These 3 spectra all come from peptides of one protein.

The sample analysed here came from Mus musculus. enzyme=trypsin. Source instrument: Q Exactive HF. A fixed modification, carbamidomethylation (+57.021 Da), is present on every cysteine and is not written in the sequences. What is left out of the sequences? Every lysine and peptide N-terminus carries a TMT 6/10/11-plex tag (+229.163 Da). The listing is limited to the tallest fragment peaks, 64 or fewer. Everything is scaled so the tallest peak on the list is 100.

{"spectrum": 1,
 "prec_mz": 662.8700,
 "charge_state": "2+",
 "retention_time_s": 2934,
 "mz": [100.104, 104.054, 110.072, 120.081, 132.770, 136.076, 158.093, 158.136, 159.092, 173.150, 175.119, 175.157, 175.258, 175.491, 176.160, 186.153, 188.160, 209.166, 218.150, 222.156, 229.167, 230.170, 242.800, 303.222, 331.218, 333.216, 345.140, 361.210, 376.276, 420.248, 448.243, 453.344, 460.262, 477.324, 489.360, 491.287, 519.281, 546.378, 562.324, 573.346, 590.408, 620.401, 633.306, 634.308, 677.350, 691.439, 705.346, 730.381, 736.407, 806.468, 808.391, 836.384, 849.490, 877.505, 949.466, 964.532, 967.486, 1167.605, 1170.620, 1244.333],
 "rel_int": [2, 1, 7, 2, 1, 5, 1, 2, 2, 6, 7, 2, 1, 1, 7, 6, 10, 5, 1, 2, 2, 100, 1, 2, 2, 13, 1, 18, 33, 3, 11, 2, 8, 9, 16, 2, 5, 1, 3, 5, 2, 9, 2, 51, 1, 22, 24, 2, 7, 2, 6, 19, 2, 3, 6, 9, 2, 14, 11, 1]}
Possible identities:
  MSADAMLK (prob. 0.90)
Peak annotations: imm. M 104.054, intact tag 230.170, a1 333.216, internal SADA 345.140, b1 361.210, y1 376.276, a2 420.248, b2 448.243, y2 489.360, a3 491.287, b3 519.281, y3 620.401, b4 634.308, a5 677.350, y4 691.439, b5 705.346, y5 806.468, a6 808.391, b6 836.384, y6 877.505, b7 949.466, y7 964.532

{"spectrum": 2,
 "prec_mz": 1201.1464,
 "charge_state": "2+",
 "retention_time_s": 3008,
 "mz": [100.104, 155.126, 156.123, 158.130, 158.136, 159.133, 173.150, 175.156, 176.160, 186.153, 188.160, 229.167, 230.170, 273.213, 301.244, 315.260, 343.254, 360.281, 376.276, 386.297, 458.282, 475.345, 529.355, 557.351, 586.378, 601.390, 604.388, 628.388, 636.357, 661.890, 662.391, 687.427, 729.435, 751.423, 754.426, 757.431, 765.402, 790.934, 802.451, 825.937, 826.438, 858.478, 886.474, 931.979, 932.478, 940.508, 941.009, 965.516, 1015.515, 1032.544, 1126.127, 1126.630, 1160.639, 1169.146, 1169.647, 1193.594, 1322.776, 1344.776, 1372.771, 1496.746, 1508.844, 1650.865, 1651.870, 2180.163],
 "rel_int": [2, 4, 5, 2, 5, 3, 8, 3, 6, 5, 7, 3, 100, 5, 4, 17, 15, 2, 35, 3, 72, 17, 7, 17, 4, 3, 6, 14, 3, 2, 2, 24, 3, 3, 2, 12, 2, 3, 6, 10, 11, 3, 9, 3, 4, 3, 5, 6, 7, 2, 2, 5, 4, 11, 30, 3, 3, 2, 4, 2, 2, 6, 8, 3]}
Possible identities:
  IDVAEEEKYDM[Oxidation]EVK (prob. 0.99)
Peak annotations: intact tag 230.170, a1 315.260, b1 343.254, y1 376.276, b2 458.282, y2 475.345, a3 529.355, b3 557.351, y3-H2O 586.378, y3 604.388, b4 628.388, internal KYD 636.357, y4-CH4SO 687.427, a5 729.435, y4 751.423, b5 757.431, internal EKYD 765.402, y5-CH4SO 802.451, b10^2 825.937, b10^2 M+1 826.438, a6 858.478, b6 886.474, y6-CH4SO 965.516, b7 1015.515, prec-CH4SO^2 1169.146, prec-CH4SO^2 M+1 1169.647, y7-CH4SO 1322.776, a8 1344.776, b8 1372.771, b10 1650.865, b10 M+1 1651.870

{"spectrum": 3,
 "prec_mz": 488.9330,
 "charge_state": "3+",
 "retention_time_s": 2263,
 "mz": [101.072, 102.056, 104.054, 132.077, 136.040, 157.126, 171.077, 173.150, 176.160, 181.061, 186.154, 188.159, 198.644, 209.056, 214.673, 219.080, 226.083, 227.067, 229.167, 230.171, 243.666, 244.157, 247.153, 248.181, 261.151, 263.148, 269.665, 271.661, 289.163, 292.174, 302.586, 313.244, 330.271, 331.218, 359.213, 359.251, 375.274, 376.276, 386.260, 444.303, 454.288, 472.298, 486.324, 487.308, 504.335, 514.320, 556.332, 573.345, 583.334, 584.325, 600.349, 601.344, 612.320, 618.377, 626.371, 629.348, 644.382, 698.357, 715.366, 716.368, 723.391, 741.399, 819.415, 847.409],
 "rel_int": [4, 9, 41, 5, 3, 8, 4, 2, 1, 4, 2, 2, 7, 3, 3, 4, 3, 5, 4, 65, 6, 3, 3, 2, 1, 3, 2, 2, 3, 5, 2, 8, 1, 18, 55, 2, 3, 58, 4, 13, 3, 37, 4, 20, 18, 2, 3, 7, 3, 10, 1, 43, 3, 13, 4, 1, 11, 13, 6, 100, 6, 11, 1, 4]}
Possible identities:
  ELEDMNQK (prob. 0.99)
Peak annotations: imm. Q 101.072, imm. E 102.056, imm. M 104.054, intact tag 230.171, y2-NH3^2 244.157, a1 331.218, b1 359.213, y1-NH3 359.251, y1 376.276, a2 444.303, b2-H2O 454.288, b2 472.298, y2-H2O 486.324, y2-NH3 487.308, y2 504.335, a3 573.345, b3-H2O 583.334, b3 601.344, y3 618.377, b4-H2O 698.357, b4 716.368, a5 819.415, b5 847.409

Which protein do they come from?
Troponin I, fast skeletal muscle (Tnni2, P13412).

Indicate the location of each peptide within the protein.
IDVAEEEKYDMEVK (72-85), ELEDMNQK (92-99), MSADAMLK (117-124).

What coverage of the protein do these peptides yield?
Coverage: 30 of 182 residues, 16%.